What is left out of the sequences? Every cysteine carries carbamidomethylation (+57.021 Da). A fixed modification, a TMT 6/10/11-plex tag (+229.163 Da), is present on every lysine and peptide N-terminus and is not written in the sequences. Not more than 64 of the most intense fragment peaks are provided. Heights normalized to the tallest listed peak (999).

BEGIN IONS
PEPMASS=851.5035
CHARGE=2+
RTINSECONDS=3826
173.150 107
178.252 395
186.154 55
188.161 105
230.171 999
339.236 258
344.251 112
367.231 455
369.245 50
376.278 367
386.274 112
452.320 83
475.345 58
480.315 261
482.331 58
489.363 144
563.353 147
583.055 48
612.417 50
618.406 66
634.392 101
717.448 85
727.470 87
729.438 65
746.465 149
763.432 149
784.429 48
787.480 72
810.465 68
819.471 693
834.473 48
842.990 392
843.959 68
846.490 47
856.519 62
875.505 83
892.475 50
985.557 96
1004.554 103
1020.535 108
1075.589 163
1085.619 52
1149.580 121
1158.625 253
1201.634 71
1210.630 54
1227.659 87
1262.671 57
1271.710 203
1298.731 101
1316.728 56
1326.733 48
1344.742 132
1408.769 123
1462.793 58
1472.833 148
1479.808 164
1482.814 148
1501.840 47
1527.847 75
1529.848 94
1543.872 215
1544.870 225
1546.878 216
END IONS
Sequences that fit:
* RLVEEEGANVK [99%]
Modifications: only the fixed ones; Calculated monoisotopic mass: 1700.9827 Da; Bond coverage: 6 of 10; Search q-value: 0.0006; Source protein: Pyruvate kinase (Dhaf_2755, B8FWG8); Protein positions: 204-214; Taxon: Desulfitobacterium hafniense; Residues the ladder does not order: L2-E4, G7-N9
Assigned peaks: intact tag (230.171) | prec-NH3 2+ (842.990) | y1 (376.278) | b1 (386.274) | y10-H2O (1298.731) | b6 (985.557) | b4 (727.470) | b9 (1227.659) | y5 (717.448) | b5 (856.519) | y2 (475.345) | b2-NH3 (482.331) | y10 (1316.728) | b9-NH3 (1210.630) | b10 (1326.733) | y6 (846.490)

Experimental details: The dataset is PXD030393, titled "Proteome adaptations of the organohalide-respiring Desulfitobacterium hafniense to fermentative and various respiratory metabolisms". organism=Desulfitobacterium hafniense DCB-2. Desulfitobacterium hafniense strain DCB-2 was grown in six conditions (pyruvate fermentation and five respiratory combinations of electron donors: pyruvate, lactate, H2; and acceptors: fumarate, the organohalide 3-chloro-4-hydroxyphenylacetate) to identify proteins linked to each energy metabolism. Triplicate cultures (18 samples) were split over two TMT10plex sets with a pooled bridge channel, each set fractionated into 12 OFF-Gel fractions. Conditions of this sample: strain: DCB-2; material: cells; extract: OFF-Gel peptide fraction; fraction: 03. Digestion enzyme: trypsin. Tandem mass spectra were obtained on Orbitrap Fusion Lumos by means of HCD fragmentation.